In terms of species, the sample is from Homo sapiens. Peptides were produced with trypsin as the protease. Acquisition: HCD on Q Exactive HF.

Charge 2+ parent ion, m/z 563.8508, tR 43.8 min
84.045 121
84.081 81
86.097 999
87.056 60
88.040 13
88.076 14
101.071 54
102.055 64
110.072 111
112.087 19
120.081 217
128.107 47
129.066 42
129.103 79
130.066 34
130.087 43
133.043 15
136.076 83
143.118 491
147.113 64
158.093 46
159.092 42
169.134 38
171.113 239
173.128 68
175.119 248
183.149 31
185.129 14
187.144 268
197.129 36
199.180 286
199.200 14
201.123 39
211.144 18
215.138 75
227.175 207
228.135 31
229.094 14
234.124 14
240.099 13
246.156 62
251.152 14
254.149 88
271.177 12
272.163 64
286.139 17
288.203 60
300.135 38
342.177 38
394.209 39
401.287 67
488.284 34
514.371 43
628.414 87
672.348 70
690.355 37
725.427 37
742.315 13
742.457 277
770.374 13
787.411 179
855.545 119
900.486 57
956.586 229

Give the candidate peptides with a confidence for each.
AVTLNNLLLR - 0.99

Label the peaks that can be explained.
175.119 (y1+) | 288.203 (y2+) | 401.287 (y3+) | 514.371 (y4+) | 628.414 (y5+) | 742.457 (y6+) | 855.545 (y7+) | 956.586 (y8+) | 171.113 (b2+) | 272.163 (b3+) | 158.093 (y1-NH3+) | 271.177 (y2-NH3+) | 725.427 (y6-NH3+) | 254.149 (b3-H2O+) | 143.118 (a2+) | 173.128 (internal VT-CO) | 187.144 (internal TL-CO) | 197.129 (internal TL-H2O) | 199.180 (internal LL-CO) | 201.123 (internal VT) | 215.138 (internal TL) | 227.175 (internal LL) | 228.135 (internal LN) | 229.094 (internal NN) | 342.177 (internal LNN) | 86.097 (L/I immonium) | 87.056 (N immonium) | 112.087 (R-NH3 immonium)

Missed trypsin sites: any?
No, none.

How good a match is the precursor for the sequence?
The theoretical value, m/z 563.8508, yields a relative error of 0.0 ppm.